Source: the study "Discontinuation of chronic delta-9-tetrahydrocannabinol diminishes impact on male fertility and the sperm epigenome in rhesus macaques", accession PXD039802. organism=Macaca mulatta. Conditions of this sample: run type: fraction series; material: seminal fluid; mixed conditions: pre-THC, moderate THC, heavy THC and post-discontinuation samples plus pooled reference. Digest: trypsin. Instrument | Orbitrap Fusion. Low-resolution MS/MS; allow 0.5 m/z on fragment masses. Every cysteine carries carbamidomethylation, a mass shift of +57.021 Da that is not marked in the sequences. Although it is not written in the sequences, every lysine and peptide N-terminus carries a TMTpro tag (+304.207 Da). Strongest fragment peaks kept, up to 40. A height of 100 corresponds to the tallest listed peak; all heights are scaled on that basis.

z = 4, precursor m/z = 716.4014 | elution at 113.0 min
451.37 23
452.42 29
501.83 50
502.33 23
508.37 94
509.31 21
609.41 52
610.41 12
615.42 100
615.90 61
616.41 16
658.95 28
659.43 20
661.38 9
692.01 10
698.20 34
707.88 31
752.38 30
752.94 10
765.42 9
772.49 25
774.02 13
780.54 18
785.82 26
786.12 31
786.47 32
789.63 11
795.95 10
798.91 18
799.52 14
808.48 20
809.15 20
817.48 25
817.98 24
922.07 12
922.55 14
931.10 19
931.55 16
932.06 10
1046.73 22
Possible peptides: {"TAALQNVNISGSFELQLYTGK": 0.90}
Elemental formula: C116[13C]14H210N28[15N]4O39; Calculated monoisotopic mass: 2861.5784 Da; Precursor error: -0.7 ppm; Bonds covered: 9 of 20; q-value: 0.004; Measured neutral mass: 2861.576 Da
Peak labels: 508.37: y2 | 609.41: y3 | 658.95: b10++ | 772.49: y4 | 817.48: y12++ | 451.37: y1 | 509.31: y2 isotope | 931.10: y14++ | 774.02: y11++ | 610.41: y3 isotope | 789.63: b5 | 661.38: b4